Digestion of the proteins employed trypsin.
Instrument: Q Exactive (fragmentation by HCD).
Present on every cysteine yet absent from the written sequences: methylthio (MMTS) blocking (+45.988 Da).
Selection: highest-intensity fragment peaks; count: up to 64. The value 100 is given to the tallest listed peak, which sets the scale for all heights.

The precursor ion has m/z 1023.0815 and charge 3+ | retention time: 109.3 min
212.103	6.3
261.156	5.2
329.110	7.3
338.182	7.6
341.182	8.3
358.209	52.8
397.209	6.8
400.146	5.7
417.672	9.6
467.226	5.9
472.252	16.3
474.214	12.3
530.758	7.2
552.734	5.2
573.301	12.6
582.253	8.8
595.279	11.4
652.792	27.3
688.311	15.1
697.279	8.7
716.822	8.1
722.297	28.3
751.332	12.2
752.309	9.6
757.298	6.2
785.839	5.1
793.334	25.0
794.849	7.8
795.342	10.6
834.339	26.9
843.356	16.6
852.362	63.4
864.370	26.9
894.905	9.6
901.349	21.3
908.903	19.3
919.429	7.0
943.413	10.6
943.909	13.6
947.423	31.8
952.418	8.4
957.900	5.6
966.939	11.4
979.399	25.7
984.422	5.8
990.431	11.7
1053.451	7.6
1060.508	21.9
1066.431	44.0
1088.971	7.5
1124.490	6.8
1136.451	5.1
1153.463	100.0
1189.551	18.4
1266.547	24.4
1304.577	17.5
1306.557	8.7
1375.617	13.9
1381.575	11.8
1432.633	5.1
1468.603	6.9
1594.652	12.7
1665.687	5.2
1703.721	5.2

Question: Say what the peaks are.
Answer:
- 261.156: y2 +NK
- 358.209: y3 +P
- 472.252: y4 +N
- 573.301: y5 +T
- 722.297: y6 +C
- 793.334: y7 +A
- 864.370: y8 +A
- 979.399: y9 +D
- 1066.431: y10 +S
- 1153.463: y11 +S
- 1266.547: y12 +I
- 1381.575: y13 +D
- 1468.603: y14 +S
- 338.182: b3 +LSH
- 467.226: b4 +E
- 582.253: b5 +D
- 697.279: b6 +D
- 834.339: b7 +H
- 417.672: b7^2
- 947.423: b8 +I
- 474.214: b8^2
- 1060.508: b9 +L
- 530.758: b9^2
- 1189.551: b10 +E
- 595.279: b10^2
- 1304.577: b11 +D
- 652.792: b11^2
- 1375.617: b12 +A
- 688.311: b12^2
- 1432.633: b13 +G
- 716.822: b13^2
- 901.349: b16^2 +S(ph)SD
- 957.900: b17^2 +I
- 341.182: y3-17
- 1594.652: y16-98
- 1665.687: y17-98
- 751.332: b14-98^2
- 794.849: b15-98^2
- 1703.721: b16-98
- 852.362: b16-98^2
- 908.903: b17-98^2
- 952.418: b18-98^2
- 1053.451: b20-98^2
- 1088.971: b21-98^2
- 1124.490: b22-98^2
- 919.429: a8
- 990.431: precursor-98^3
- 212.103: internal-NP

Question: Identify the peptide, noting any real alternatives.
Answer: LSHEDDHILEDAGS(ph)SDISSDAACTNPNK (0.98)